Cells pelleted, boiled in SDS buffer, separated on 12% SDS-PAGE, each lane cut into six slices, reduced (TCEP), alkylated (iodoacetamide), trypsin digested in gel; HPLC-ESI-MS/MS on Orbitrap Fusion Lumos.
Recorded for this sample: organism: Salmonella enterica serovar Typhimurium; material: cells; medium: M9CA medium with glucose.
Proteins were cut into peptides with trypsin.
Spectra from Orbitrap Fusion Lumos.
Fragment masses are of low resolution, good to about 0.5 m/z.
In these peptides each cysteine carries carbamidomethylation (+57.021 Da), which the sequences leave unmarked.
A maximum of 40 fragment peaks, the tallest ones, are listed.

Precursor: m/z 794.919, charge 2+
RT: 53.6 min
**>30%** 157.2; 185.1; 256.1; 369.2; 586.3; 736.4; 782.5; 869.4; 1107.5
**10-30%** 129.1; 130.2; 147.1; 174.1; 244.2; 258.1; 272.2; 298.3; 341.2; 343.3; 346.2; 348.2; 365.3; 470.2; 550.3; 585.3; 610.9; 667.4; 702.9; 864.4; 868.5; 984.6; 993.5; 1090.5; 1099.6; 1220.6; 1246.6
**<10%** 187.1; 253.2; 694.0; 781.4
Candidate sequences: {"ALALLNEKGENAW(diox)K": "likely, 75%", "AIALLNEKGENAW(diox)K": "unlikely, 15%"}
Leucine and isoleucine cannot be told apart here.
Neutral mass: 1587.823 Da
Peak identities for the leading candidate:
| m/z | ion |
|---|---|
| 129.1 | y1-H2O |
| 147.1 | y1 |
| 157.2 | a2 |
| 185.1 | b2 |
| 256.1 | b3 |
| 341.2 | a4 |
| 348.2 | y2-NH3 |
| 365.3 | y2 |
| 369.2 | b4 |
| 550.3 | y4 |
| 610.9 | y10++ |
| 667.4 | y11++ |
| 694.0 | y12-H2O++ |
| 702.9 | y12++ |
| 736.4 | y6 |
| 864.4 | y7 |
| 993.5 | y8 |
| 1090.5 | y9-NH3 |
| 1107.5 | y9 |
| 1220.6 | y10 |